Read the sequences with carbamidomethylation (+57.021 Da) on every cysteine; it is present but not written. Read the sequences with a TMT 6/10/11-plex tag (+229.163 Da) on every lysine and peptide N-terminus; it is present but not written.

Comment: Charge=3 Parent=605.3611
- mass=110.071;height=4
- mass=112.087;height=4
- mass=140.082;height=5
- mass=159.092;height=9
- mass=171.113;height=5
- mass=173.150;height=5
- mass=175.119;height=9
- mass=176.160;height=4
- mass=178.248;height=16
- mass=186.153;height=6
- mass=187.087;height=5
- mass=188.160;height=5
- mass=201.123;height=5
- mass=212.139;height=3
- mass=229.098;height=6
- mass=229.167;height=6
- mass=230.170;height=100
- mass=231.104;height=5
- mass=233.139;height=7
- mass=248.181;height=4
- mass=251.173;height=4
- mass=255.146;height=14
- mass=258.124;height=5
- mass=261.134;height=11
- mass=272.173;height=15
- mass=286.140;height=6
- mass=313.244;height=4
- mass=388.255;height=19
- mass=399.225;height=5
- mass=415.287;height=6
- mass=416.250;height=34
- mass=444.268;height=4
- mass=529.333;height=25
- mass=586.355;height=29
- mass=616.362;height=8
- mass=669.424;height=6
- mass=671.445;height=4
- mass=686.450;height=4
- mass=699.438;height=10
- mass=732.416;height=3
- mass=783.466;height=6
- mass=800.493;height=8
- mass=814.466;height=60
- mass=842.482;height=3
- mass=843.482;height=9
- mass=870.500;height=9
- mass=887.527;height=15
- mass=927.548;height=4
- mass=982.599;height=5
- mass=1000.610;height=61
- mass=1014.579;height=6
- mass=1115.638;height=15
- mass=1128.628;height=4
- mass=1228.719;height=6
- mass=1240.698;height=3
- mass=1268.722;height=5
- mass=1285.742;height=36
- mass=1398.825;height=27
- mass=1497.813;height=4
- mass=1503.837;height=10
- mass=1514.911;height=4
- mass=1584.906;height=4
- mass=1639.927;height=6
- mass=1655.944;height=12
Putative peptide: WIGLDLSNGKPR
Confidence: near certain
Mods: only the fixed ones | Chemical formula: C77[13C]8H138N20[15N]2O21 | Error: -0.1 ppm | Matched intensity: 78% | Cleavages seen: 10 of 11 | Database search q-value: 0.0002 | Source protein: T-complex protein 1 subunit alpha (TCP1, P17987) | Organism: Homo sapiens | Measured neutral mass: 1813.061 Da | Residues whose order the peaks leave open: G9-K10
Matched peaks: 175.119 (y1) | 272.173 (y2) | 686.450 (y4) | 800.493 (y5) | 887.527 (y6) | 444.268 (y6^2+) | 1000.610 (y7) | 1115.638 (y8) | 1228.719 (y9) | 1285.742 (y10) | 1398.825 (y11) | 416.250 (b1) | 529.333 (b2) | 586.355 (b3) | 699.438 (b4) | 814.466 (b5) | 927.548 (b6) | 1014.579 (b7) | 1128.628 (b8) | 255.146 (y2-NH3) | 669.424 (y4-NH3) | 783.466 (y5-NH3) | 870.500 (y6-NH3) | 982.599 (y7-H2O) | 1268.722 (y10-NH3) | 388.255 (a1) | 671.445 (a4) | 171.113 (internal IG) | 201.123 (internal LS) | 286.140 (internal GLD) | 399.225 (internal IGLD) | 415.287 (internal GK) | 616.362 (internal SNGK) | 112.087 (imm(R-NH3)) | 159.092 (imm(W)) | 230.170 (intact tag)

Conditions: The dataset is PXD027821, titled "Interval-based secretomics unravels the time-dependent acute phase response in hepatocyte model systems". Sample from Homo sapiens. Secretomes dried, processed by SP3, digested with trypsin/LysC, TMT-labelled, pooled, high-pH reversed-phase fractionated into 8 fractions; nanoLC C18 50 cm, DDA on Q Exactive Plus or Orbitrap Fusion Lumos. Conditions of this sample: material: secretome (cell culture supernatant). The protease used was trypsin.